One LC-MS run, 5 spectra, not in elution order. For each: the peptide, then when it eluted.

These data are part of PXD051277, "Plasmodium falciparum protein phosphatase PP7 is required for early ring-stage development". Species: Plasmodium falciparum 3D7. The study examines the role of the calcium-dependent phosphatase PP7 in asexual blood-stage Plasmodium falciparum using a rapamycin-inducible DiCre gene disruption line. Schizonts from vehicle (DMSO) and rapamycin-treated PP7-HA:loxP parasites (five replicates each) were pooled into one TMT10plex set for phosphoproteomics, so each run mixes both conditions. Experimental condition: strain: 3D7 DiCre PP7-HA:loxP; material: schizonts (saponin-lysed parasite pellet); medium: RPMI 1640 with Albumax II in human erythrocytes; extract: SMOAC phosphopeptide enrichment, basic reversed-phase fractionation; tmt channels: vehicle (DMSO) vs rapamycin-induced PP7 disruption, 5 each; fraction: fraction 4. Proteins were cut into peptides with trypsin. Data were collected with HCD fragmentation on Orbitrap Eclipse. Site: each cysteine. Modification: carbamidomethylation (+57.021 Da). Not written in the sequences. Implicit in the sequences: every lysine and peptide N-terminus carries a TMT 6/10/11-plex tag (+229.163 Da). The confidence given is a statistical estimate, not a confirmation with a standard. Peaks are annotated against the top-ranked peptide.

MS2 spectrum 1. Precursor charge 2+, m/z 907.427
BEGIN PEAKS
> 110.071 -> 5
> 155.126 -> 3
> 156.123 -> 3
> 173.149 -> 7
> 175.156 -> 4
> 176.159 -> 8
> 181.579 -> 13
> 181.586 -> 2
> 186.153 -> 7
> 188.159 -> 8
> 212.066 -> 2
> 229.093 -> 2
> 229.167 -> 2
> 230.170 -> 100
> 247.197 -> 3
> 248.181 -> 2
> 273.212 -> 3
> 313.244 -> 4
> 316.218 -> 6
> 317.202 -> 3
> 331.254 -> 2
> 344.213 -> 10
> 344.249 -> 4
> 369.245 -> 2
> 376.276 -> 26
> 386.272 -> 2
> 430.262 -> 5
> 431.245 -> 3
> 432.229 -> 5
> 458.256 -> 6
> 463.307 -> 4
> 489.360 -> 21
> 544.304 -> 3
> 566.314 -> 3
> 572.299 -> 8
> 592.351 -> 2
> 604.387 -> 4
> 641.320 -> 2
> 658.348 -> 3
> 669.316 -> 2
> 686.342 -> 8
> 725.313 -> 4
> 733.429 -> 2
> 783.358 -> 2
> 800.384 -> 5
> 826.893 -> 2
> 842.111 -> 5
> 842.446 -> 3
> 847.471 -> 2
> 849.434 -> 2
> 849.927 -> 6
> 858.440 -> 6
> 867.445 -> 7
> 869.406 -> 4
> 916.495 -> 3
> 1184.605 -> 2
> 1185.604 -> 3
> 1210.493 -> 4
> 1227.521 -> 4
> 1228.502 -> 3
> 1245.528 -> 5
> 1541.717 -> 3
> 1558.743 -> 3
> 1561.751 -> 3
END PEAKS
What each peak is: 376.28 [y1]; 489.36 [y2]; 604.39 [y3]; 733.43 [y4]; 847.47 [y5]; 344.21 [b1]; 458.26 [b2]; 572.30 [b3]; 686.34 [b4]; 800.38 [b5]; 916.50 [y6-H3PO4]; 669.32 [b4-NH3]; 783.36 [b5-NH3]; 869.41 [b6-H3PO4]; 1227.52 [b9-H3PO4]; 316.22 [a1]; 430.26 [a2]; 544.30 [a3]; 658.35 [a4]; 858.44 [prec-H3PO4++]; 230.17 [whole tag]
Leading candidate: NNNNNS(+79.97)NEDLK - 99%
Recorded at 35.6 min

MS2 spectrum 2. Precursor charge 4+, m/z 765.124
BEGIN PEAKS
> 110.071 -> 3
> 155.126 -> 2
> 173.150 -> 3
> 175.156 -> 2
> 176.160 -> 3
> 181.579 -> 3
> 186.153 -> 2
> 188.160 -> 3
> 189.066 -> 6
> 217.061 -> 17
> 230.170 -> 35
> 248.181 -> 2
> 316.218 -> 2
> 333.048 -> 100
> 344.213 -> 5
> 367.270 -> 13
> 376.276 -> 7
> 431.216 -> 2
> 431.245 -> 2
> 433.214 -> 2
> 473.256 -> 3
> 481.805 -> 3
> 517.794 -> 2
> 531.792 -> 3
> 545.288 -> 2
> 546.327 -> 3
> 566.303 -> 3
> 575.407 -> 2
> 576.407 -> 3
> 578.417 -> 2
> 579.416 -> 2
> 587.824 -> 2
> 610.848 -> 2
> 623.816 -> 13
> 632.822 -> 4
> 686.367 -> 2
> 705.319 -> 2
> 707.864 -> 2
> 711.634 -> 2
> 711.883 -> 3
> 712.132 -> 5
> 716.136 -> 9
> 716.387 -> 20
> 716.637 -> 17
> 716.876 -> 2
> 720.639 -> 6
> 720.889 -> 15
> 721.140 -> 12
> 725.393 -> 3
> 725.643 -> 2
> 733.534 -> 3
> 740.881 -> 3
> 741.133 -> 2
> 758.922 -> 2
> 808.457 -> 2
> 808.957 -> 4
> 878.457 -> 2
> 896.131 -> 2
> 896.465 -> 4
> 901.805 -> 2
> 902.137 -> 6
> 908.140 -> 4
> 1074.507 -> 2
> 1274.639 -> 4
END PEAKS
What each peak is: 376.28 [y1]; 733.53 [y2]; 367.27 [y2++]; 481.81 [y4++]; 546.33 [y5++]; 610.85 [y6++]; 344.21 [b1]; 431.25 [b2]; 545.29 [b3]; 705.32 [b4]; 531.79 [b5++]; 758.92 [y9-H3PO4++]; 808.46 [y10-H3PO4++]; 566.30 [b6-H3PO4++]; 623.82 [b7-H3PO4++]; 316.22 [a1]; 230.17 [whole tag]; 808.96 [y10-H3PO4++ iso1]
Leading candidate: NSNCKS(+79.97)DVS(+79.97)NIEENDKK - 99%
Recorded at 54.8 min

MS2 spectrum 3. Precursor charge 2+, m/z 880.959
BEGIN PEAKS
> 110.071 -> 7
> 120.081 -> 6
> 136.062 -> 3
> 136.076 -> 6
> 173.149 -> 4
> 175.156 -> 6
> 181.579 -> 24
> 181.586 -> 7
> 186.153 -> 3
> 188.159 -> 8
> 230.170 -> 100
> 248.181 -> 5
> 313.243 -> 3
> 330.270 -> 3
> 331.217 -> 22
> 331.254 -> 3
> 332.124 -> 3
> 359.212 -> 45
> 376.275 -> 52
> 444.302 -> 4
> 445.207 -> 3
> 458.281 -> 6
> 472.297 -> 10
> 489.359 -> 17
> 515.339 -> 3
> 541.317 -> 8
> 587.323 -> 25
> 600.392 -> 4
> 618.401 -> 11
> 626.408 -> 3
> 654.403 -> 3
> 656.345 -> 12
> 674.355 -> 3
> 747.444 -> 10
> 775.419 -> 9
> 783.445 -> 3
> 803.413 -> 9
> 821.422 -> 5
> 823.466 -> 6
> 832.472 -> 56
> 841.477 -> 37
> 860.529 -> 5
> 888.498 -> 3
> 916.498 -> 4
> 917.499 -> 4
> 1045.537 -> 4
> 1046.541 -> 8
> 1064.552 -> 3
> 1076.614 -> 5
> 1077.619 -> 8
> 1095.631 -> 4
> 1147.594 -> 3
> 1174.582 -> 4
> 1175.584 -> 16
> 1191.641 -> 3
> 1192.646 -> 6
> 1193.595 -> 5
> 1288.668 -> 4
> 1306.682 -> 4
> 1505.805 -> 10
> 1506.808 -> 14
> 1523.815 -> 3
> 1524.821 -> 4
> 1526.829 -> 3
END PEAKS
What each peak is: 376.28 [y1]; 489.36 [y2]; 618.40 [y3]; 747.44 [y4]; 860.53 [y5]; 359.21 [b1]; 472.30 [b2]; 587.32 [b3]; 600.39 [y3-H2O]; 1076.61 [y7-H3PO4]; 1191.64 [y8-H3PO4]; 656.35 [b4-H3PO4]; 803.41 [b5-H3PO4]; 916.50 [b6-H3PO4]; 1045.54 [b7-H3PO4]; 331.22 [a1]; 444.30 [a2]; 120.08 [Imm-F]; 230.17 [whole tag]; 917.50 [b6-H3PO4 iso1]
Leading candidate: EIDS(+79.97)FLEEIK - 99%
Recorded at 148.6 min

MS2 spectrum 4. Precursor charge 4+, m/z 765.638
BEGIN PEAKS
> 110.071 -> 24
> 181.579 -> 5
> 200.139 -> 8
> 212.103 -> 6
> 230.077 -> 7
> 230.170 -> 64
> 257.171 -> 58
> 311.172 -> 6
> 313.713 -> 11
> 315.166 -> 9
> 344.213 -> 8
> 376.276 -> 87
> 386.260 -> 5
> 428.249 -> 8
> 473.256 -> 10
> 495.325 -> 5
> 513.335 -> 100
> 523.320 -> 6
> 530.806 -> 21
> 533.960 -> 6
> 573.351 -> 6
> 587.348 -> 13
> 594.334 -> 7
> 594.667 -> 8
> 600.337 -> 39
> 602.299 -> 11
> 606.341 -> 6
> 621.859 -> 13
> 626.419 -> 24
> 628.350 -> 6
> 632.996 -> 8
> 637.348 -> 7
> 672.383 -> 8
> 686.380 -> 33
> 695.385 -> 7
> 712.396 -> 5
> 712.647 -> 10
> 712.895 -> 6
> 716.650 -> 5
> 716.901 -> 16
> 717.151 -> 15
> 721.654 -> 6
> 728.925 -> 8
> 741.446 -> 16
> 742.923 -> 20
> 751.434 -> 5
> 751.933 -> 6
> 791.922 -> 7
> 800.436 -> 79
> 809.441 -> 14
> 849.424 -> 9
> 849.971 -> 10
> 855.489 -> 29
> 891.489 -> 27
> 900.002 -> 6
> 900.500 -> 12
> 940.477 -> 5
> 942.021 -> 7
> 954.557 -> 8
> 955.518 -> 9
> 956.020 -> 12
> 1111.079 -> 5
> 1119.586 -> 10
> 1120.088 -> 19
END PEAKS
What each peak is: 376.28 [y1]; 513.34 [y2]; 257.17 [y2++]; 626.42 [y3]; 313.71 [y3++]; 741.45 [y4]; 855.49 [y5]; 428.25 [y5++]; 954.56 [y6]; 344.21 [b1]; 473.26 [b2]; 602.30 [b3]; 530.81 [b5++]; 587.35 [b6++]; 849.42 [b10++]; 495.33 [y2-H2O]; 621.86 [b7-H3PO4++]; 686.38 [b8-H3PO4++]; 742.92 [b9-H3PO4++]; 800.44 [b10-H3PO4++]; 849.97 [b11-H3PO4++]; 940.48 [b12-H3PO4++]; 230.08 [internal-ND]; 110.07 [Imm-H]; 230.17 [whole tag]
Leading candidate: NEETKLS(+79.97)EIDVT(+79.97)QVNDIHK - 99%
Recorded at 97.8 min

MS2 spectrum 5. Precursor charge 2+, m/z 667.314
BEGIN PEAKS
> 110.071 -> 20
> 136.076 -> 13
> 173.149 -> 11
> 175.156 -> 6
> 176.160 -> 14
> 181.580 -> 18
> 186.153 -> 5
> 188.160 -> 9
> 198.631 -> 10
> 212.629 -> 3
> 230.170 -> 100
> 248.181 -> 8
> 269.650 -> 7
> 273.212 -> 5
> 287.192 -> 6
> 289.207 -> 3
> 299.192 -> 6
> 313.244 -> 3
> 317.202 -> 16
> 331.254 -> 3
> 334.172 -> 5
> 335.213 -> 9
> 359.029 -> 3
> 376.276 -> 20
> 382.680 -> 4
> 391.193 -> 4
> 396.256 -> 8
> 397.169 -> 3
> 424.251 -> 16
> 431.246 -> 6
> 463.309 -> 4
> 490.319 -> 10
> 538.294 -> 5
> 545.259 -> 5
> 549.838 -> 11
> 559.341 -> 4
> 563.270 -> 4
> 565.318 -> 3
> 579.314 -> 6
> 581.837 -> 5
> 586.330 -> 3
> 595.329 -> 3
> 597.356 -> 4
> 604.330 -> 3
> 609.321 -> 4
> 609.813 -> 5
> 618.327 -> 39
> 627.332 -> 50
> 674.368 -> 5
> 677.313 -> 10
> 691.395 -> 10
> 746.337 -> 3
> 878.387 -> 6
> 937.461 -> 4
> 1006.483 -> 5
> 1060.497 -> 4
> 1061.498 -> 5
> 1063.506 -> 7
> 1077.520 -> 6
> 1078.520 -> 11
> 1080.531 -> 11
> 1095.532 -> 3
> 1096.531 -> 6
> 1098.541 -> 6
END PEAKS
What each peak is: 376.28 [y1]; 490.32 [y2]; 691.40 [y4]; 937.46 [y6]; 397.17 [b1]; 674.37 [y4-NH3]; 545.26 [b3-H3PO4]; 746.34 [b5-H3PO4]; 618.33 [prec-H3PO4++]; 230.17 [whole tag]
Leading candidate: S(+79.97)MDSNNK - 98%
Recorded at 30.9 min